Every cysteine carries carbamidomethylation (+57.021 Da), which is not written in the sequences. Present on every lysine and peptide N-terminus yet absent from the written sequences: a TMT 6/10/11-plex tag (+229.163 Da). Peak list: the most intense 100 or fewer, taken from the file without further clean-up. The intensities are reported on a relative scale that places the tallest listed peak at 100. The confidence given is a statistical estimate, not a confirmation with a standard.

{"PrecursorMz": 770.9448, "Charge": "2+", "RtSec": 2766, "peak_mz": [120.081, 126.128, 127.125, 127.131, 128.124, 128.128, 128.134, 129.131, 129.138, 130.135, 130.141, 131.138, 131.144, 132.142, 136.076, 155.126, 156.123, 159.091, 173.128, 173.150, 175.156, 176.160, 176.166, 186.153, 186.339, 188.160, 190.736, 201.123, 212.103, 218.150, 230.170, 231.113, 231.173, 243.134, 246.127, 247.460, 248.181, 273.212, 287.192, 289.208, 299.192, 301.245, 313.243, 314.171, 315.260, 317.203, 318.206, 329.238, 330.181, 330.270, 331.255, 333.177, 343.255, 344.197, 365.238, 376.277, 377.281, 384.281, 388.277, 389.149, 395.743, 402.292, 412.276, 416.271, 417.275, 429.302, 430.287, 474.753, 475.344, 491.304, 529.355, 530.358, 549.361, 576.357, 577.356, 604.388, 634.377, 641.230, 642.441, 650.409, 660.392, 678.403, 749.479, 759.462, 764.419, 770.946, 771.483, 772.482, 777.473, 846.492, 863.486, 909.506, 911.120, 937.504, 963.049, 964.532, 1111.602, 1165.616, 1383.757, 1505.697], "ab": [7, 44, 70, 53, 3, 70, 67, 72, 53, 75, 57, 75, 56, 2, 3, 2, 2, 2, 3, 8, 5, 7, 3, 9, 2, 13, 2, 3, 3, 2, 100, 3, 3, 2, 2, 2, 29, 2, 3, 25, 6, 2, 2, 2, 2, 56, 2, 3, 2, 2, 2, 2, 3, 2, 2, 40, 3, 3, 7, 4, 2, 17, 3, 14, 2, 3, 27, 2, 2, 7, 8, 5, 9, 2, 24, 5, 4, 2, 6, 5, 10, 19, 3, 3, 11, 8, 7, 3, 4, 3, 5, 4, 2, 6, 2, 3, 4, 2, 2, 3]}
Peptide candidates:
1. SIFTVCLDK: almost certain, 99%
Modified residues: only the fixed ones
Chemical formula: C64[13C]8H119N13[15N]2O19S
Calculated monoisotopic mass: 1539.8736 Da
Precursor error: +0.9 ppm
Bonds covered: 8 of 8
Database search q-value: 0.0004
Species: Rattus norvegicus
Neutral mass: 1539.875 Da
Annotation: 376.277 (y1), 491.304 (y2), 604.388 (y3), 764.419 (y4), 863.486 (y5), 964.532 (y6), 1111.602 (y7), 317.203 (b1), 430.287 (b2), 577.356 (b3), 678.403 (b4), 777.473 (b5), 937.504 (b6), 1165.616 (b8), 412.276 (b2-H2O), 660.392 (b4-H2O), 759.462 (b5-H2O), 289.208 (a1), 402.292 (a2), 549.361 (a3), 650.409 (a4), 749.479 (a5), 909.506 (a6), 770.946 (precursor++), 173.128 (TV-CO internal), 201.123 (TV internal), 389.149 (CLD internal), 120.081 (F immonium), 230.170 (intact tag), 126.128 (reporter), 127.125 (reporter), 127.131 (reporter), 128.124 (reporter), 128.128 (reporter), 128.134 (reporter), 129.131 (reporter), 129.138 (reporter), 130.135 (reporter), 130.141 (reporter), 131.138 (reporter), 131.144 (reporter), 132.142 (reporter isotope), 231.173 (intact tag isotope), 318.206 (b1 isotope), 377.281 (y1 isotope)

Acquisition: The sample originates from Rattus norvegicus. Recorded for this sample: material: whole brain. Peptides were generated by digestion with trypsin. Instrument = Orbitrap Fusion; fragmentation = HCD.